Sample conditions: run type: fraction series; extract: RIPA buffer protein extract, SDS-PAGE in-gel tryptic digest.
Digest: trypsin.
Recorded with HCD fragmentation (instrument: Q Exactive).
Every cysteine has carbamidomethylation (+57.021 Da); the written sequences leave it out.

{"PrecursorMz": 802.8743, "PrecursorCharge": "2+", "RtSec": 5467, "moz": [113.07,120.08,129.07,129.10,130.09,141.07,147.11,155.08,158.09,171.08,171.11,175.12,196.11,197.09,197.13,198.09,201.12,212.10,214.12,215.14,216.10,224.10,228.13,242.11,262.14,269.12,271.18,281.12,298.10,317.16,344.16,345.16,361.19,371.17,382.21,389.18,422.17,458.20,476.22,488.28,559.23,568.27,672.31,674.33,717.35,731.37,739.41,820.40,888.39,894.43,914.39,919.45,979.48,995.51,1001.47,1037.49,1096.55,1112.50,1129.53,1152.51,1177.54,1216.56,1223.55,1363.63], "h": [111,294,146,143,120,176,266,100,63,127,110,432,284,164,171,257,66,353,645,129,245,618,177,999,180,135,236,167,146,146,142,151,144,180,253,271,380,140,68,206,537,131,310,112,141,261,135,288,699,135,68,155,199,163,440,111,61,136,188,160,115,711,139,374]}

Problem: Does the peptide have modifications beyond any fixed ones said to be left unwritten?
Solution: Affirmative: an acetaldehyde adduct on the N-terminus.

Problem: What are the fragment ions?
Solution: 113.07: a1; 120.08: F immonium; 129.10: y1-H2O; 130.09: y1-NH3; 141.07: b1; 147.11: y1; 198.09: int(SQ-H2O); 201.12: int(LS); 214.12: a2; 216.10: int(SQ); 224.10: b2-H2O; 242.11: b2; 262.14: y2; 298.10: int(HC); 361.19: a3; 371.17: b3-H2O; 389.18: b3; 422.17: y3; 458.20: b4-H2O; 476.22: b4; 559.23: y4; 672.31: y5; 888.39: y7; 1001.47: y8; 1112.50: y9-NH3; 1129.53: y9; 1216.56: y10; 1363.63: y11

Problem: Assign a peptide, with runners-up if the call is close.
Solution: [Delta:H(2)C(2)]-NTFSQLSELHCDK
Probability correct: 85%
Competing matches: another sequence or form (confidence 15%)

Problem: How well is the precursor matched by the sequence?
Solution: +2.5 ppm, based on a calculated m/z of 802.8723.

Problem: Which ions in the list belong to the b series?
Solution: b1, b2, b3 and b4.